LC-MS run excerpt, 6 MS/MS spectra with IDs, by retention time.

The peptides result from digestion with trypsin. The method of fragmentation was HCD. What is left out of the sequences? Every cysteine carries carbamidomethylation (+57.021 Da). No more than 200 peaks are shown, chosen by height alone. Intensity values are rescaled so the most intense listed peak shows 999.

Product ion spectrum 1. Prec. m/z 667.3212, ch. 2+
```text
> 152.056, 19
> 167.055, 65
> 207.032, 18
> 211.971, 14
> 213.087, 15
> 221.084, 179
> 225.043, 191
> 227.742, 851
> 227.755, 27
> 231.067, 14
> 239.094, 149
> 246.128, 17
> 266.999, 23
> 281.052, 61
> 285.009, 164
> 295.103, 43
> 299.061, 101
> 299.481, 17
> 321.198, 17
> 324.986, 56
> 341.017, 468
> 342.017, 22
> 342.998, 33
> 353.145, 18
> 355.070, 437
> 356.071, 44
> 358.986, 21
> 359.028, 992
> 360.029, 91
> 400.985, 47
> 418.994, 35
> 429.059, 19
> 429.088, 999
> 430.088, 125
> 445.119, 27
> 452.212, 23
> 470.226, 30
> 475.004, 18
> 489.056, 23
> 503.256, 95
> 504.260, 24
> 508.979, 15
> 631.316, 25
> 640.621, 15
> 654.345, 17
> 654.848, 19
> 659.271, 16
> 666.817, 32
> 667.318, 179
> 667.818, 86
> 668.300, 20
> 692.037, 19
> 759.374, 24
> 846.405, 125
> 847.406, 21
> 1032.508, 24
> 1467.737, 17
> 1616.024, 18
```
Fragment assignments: y5 (503.256), y6 (631.316), y7 (759.374), y8 (846.405), y10 (1032.508), b2-H2O (213.087), b5-H2O (470.226), p²⁺ (667.318), y5 13C (504.260), p²⁺ 13C (667.818), y8 13C (847.406)
Putative peptide: ETASVSQQPGSSR, very likely
Calculated monoisotopic mass: 1332.6270 Da
Bond coverage: 5 of 12
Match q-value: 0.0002
Residues the ladder does not order: E1-A3, S4-V5, P9-R13

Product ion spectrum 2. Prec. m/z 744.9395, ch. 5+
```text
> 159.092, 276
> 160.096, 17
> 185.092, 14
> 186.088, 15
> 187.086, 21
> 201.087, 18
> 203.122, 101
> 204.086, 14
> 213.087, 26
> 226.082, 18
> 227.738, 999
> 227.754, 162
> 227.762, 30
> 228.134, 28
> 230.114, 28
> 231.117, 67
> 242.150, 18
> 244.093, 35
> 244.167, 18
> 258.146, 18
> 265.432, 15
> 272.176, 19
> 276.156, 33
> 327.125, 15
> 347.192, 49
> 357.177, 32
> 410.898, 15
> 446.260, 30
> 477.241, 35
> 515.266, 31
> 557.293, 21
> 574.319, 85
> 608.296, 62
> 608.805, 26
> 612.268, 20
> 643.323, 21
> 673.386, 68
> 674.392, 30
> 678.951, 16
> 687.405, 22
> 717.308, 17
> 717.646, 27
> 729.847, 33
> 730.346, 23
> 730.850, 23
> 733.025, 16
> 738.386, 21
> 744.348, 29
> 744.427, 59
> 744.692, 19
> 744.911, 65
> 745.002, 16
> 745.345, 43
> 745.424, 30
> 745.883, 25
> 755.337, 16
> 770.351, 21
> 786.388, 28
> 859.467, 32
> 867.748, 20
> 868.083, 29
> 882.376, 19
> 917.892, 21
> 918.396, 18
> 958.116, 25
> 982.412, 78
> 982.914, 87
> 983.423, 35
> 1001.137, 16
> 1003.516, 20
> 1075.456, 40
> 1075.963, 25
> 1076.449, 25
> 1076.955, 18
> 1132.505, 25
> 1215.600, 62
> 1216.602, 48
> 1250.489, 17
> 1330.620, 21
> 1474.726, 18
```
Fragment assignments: y2 (276.156), y3 (347.192), y4 (446.260), y5 (574.319), y6 (673.386), y7 (859.467), y9 (1003.516), y11 (1215.600), y11²⁺ (608.296), y12 (1330.620), y13²⁺ (729.847), y14²⁺ (786.388), b2 (231.117), b6 (515.266), b7 (643.323), b18²⁺ (882.376), b19²⁺ (917.892), b20²⁺ (982.412), b21²⁺ (1075.456), y2-H2O (258.146), y5-NH3 (557.293), a2 (203.122), int GGA (186.088), int AGD (244.093), int IQD (357.177), imm. W (159.092), imm. W 13C (160.096), y6 13C (674.392), y13²⁺ 13C (730.346), y13²⁺ 13C2 (730.850), b19²⁺ 13C (918.396), b20²⁺ 13C (982.914), b20²⁺ 13C2 (983.423), b21²⁺ 13C (1075.963), y11 13C (1216.602)
Putative peptide: MVVGGAQAGDSGTYHCTAAEWIQDPDGSWVQVAEK, near certain
Calculated monoisotopic mass: 3719.6621 Da
Bond coverage: 17 of 34
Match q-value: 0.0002
Residues the ladder does not order: M1-V2, V3-A6, A8-A18, P25-D26, G27-S28, E34-K35

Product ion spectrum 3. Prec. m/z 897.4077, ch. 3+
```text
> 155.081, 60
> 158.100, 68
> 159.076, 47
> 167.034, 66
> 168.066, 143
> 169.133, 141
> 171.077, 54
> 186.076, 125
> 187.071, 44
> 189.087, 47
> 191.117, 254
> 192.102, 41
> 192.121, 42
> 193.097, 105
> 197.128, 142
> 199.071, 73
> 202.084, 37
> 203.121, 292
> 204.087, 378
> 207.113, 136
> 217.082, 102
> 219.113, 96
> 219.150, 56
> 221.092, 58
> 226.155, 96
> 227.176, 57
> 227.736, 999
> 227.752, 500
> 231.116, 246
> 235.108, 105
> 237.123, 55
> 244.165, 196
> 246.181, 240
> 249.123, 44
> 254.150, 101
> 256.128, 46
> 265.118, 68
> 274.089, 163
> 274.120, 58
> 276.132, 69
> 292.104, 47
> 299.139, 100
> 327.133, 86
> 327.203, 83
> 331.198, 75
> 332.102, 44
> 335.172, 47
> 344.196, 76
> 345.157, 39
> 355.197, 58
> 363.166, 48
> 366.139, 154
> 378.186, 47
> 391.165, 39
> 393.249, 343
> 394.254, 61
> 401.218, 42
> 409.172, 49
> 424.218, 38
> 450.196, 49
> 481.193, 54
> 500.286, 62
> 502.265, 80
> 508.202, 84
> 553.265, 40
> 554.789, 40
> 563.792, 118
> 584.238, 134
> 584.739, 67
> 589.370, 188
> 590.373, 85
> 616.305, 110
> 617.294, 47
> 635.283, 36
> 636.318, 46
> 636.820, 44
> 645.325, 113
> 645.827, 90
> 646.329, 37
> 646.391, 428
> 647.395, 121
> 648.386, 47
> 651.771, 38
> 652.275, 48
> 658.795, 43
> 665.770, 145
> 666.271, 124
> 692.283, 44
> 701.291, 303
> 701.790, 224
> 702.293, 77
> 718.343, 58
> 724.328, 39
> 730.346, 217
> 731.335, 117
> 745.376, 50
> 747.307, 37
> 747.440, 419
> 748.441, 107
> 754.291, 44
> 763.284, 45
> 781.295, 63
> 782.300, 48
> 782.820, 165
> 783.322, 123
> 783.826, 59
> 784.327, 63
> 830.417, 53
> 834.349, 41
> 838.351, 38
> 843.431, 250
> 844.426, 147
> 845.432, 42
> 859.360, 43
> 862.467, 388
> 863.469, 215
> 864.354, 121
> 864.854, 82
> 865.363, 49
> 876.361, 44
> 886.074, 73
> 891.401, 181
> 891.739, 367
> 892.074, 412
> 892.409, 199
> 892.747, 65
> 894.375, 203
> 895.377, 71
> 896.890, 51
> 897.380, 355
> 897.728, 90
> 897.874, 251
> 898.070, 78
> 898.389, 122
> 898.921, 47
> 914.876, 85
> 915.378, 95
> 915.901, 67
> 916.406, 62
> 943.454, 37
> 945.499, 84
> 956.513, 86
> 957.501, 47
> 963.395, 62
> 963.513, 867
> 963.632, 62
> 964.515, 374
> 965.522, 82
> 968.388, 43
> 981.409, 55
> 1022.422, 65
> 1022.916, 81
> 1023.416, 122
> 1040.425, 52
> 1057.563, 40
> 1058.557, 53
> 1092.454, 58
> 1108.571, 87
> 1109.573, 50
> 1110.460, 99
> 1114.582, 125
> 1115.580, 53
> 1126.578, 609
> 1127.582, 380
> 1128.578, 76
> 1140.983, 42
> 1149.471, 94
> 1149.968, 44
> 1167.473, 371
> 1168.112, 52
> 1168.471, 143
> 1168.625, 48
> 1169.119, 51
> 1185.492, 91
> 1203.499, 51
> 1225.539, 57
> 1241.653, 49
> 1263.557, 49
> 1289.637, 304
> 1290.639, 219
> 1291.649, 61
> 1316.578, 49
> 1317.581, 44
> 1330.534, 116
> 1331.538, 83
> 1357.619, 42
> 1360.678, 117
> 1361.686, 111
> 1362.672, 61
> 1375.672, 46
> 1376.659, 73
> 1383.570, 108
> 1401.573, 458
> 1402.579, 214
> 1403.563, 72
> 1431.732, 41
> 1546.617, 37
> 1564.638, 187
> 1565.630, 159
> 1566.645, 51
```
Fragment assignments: y2 (246.181), y3 (393.249), y3²⁺ (197.128), y5 (589.370), y6 (646.391), y7 (747.440), y8 (862.467), y9 (963.513), y10 (1126.578), y10²⁺ (563.792), y11 (1289.637), y11²⁺ (645.325), y12 (1360.678), b2 (219.113), b3 (276.132), b4 (363.166), b5 (450.196), b9 (781.295), b10 (894.375), b11 (981.409), b12 (1110.460), b13 (1167.473), b14 (1330.534), b15 (1401.573), b16 (1564.638), y9-H2O (945.499), y10-H2O (1108.571), y10-H2O²⁺ (554.789), y11-H2O²⁺ (636.318), b4-H2O (345.157), b9-H2O (763.284), b10-H2O (876.361), b11-H2O (963.395), b13-H2O (1149.471), b15-H2O (1383.570), b16-H2O (1546.617), a2 (191.117), a4 (335.172), p-H2O³⁺ (891.401), p-NH3³⁺ (891.739), int GP (155.081), int TG (159.076), int EG (187.071), int SE-CO (189.087), int GY-CO (193.097), int SE-H2O (199.071), int SGG (202.084), int YA-CO (207.113), int SE (217.082), int GY (221.092), int YA (235.108), int YT-CO (237.123), int GPV (254.150), int TGP (256.128), int YT (265.118), int CI (274.120), int YY-CO (299.139), int YY (327.133), int GGGC (332.102), int PVF (344.196), int TGPV (355.197), int GPVF (401.218), int YTDT (481.193), a2 13C (192.121), y3 13C (394.254), y5 13C (590.373), y11-H2O²⁺ 13C (636.820), y11²⁺ 13C (645.827), y11²⁺ 13C2 (646.329), y6 13C (647.395), y7 13C (748.441), b9 13C (782.300), y8 13C (863.469), p-NH3³⁺ 13C (892.074), p-NH3³⁺ 13C2 (892.409), p-NH3³⁺ 13C3 (892.747), b10 13C (895.377), y9 13C (964.515), y9 13C2 (965.522), y10-H2O 13C (1109.573), y10 13C (1127.582), y10 13C2 (1128.578), b13 13C (1168.471), y11 13C (1290.639), y11 13C2 (1291.649), b14 13C (1331.538), y12 13C (1361.686), b15 13C (1402.579), b16 13C (1565.630), b16 13C2 (1566.645)
Putative peptide: AFGSSGGGCISEGYAYYTDTGPVFVK, near certain
Calculated monoisotopic mass: 2689.2006 Da
Bond coverage: 19 of 25
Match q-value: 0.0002
Residues the ladder does not order: A1-F2, G6-C9, P22-V23, V25-K26

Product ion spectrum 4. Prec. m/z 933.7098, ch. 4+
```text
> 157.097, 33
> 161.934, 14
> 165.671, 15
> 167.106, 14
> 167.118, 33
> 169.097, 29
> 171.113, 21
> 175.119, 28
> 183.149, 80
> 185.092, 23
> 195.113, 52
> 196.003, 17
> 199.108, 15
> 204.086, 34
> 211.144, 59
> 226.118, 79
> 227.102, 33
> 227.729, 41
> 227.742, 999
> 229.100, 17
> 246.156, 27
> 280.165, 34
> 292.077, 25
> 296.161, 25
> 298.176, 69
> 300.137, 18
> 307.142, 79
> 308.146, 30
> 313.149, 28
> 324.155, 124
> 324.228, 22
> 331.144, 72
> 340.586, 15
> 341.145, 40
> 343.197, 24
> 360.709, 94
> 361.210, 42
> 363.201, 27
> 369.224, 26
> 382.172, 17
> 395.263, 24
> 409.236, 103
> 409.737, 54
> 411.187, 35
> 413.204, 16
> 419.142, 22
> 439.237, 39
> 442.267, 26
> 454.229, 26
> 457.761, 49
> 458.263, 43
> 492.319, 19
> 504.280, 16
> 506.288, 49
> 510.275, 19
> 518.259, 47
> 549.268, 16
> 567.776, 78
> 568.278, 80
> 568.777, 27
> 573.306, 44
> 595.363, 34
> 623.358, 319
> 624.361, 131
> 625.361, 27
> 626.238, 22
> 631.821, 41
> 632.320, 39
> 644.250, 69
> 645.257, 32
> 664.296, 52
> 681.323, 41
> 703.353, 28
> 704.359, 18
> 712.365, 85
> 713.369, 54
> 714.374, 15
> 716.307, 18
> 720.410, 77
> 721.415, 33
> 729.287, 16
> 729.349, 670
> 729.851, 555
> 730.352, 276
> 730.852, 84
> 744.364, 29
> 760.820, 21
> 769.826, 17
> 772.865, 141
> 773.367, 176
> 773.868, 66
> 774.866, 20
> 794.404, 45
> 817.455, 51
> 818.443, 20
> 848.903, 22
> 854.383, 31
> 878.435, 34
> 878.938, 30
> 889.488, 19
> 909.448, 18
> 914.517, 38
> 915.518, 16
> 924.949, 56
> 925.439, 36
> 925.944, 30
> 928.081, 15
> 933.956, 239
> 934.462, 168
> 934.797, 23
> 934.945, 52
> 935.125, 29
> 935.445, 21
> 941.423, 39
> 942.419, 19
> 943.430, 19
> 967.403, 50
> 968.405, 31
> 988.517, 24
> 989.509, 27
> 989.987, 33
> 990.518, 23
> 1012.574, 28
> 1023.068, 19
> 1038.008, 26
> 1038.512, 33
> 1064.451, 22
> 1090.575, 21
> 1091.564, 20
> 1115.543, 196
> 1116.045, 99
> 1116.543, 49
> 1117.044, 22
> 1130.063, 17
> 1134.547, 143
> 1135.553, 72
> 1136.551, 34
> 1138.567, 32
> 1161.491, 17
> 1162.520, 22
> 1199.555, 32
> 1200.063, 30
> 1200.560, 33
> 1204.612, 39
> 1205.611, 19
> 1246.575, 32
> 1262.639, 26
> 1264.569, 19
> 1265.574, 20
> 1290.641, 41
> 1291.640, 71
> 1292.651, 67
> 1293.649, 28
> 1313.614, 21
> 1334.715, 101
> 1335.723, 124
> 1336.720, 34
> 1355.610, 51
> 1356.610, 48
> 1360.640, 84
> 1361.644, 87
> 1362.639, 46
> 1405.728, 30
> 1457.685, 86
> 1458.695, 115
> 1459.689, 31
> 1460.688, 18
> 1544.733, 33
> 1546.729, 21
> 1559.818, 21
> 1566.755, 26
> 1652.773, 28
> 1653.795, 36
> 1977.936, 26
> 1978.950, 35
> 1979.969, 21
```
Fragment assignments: y2 (307.142), y6 (681.323), y7 (794.404), y10 (1134.547), y10²⁺ (567.776), y12 (1360.640), y13 (1457.685), y13²⁺ (729.349), y14 (1544.733), y14²⁺ (772.865), y22²⁺ (1199.555), b2 (169.097), b3 (300.137), b5 (510.275), b6 (623.358), b7 (720.410), b8 (817.455), b9 (914.517), b13 (1334.715), b15 (1559.818), b19 (1977.936), y6-NH3 (664.296), y11-NH3 (1246.575), y29-NH3²⁺ (1546.729), a6 (595.363), int PIS-H2O (280.165), int PIS (298.176), int PQS (313.149), int PPE (324.155), int PLL (324.228), int PQD (341.145), int SPPE (411.187), int DPIS (413.204), int SSED (419.142), int PMPL (439.237), int PQDL (454.229), int PPPPE (518.259), int PPEPQ (549.268), int PQSSED (644.250), y2 13C (308.146), y10²⁺ 13C (568.278), y10²⁺ 13C2 (568.777), b6 13C (624.361), b6 13C2 (625.361), int PQSSED 13C (645.257), b7 13C (721.415), y13²⁺ 13C (729.851), y13²⁺ 13C2 (730.352), y13²⁺ 13C3 (730.852), y14²⁺ 13C (773.367), y14²⁺ 13C2 (773.868), b9 13C (915.518), y10 13C (1135.553), y10 13C2 (1136.551), y22²⁺ 13C (1200.063), y22²⁺ 13C2 (1200.560), b13 13C (1335.723), b13 13C2 (1336.720), y12 13C (1361.644), y13 13C (1458.695), y13 13C2 (1459.689), y13 13C3 (1460.688), b19 13C (1978.950), b19 13C2 (1979.969)
Putative peptide: APMPLLPPPPPPEPQSSEDPISPPEPQDLSSSICK, very likely
Calculated monoisotopic mass: 3730.8110 Da
Bond coverage: 17 of 34
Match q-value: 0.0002
Residues the ladder does not order: A1-P2, P4-L5, P10-E13, P14-Q15, S16-D19, P20-I21, P24-E25, P26-D28, S30-I33, C34-K35
Another precursor seems to contribute: AVCMLSNTTAIAEAWAR (2+, m/z 932.96): b2 (171.113), y1 (175.119), y2 (246.156), b3 (331.144), y6 (703.353), y9 (988.517), y12 (1290.641), b13 (1362.639)

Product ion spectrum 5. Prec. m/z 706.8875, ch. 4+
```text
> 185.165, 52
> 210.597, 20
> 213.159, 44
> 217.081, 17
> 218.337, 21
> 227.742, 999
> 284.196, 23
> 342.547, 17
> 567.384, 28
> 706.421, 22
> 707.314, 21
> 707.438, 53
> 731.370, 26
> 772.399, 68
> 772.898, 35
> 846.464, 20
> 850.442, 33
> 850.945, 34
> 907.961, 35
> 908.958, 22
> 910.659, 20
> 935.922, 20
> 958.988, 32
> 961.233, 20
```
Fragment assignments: y6 (731.370), y13²⁺ (772.399), y15²⁺ (850.442), y16²⁺ (907.961), b2 (213.159), b3 (284.196), b6 (567.384), a2 (185.165), y13²⁺ 13C (772.898), y15²⁺ 13C (850.945)
Putative peptide: VIALIGIASATDGVVTQFHSLPVEMQK, very likely
Calculated monoisotopic mass: 2823.5205 Da
Bond coverage: 7 of 26
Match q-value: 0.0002
Residues the ladder does not order: V1-I2, L4-G6, I7-T11, G13-V14, V15-L21, P22-K27

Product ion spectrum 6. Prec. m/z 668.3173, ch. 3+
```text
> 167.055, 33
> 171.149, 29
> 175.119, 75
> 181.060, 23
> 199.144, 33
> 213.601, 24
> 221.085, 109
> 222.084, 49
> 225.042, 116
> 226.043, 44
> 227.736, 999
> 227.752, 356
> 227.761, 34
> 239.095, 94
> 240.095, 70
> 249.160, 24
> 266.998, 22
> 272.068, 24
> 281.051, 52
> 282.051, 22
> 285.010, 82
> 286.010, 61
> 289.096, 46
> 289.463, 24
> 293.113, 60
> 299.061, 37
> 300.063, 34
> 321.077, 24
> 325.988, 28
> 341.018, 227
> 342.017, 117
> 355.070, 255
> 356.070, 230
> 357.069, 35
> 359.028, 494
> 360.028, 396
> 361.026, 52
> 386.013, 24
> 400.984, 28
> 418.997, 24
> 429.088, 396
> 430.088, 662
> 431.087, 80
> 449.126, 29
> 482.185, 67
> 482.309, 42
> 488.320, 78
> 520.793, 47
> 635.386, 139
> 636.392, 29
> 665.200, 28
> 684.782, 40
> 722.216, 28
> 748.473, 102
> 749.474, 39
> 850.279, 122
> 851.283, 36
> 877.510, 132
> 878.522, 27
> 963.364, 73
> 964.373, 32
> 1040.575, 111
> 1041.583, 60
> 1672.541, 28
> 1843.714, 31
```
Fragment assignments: y1 (175.119), y4 (488.320), y5 (635.386), y6 (748.473), y7 (877.510), y8 (1040.575), y8²⁺ (520.793), b2 (289.096), b3 (449.126), b5 (665.200), b6 (722.216), b7 (850.279), b8 (963.364), b2-NH3 (272.068), y5 13C (636.392), y6 13C (749.474), b7 13C (851.283), b8 13C (964.373), y8 13C (1041.583)
Putative peptide: CQCTDGQIYEIFSLIR, near certain
Calculated monoisotopic mass: 2001.9288 Da
Bond coverage: 11 of 15
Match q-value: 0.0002
Residues the ladder does not order: C1-Q2, T4-D5, S13-I15